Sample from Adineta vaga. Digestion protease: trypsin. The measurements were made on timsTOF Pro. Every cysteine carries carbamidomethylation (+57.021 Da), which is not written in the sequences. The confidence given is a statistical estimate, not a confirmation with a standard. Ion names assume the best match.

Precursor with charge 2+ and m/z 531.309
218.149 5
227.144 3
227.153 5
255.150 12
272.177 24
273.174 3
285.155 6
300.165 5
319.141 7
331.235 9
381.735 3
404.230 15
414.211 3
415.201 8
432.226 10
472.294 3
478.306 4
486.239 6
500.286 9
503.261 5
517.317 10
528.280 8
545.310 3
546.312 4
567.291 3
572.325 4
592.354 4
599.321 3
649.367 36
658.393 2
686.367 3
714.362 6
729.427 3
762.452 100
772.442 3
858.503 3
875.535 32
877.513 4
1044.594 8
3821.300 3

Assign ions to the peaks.
218.149 y2
272.177 a2
285.155 internal-LGN
300.165 b2
319.141 internal-GNF
331.235 y3
381.735 y7^2+
432.226 internal-LGNF
478.306 y4
567.291 b5-NH3
592.354 y5
649.367 y6
714.362 b6-NH3
762.452 y7
858.503 y8-NH3
875.535 y8

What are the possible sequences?
1. WILGNFLAK [almost certain]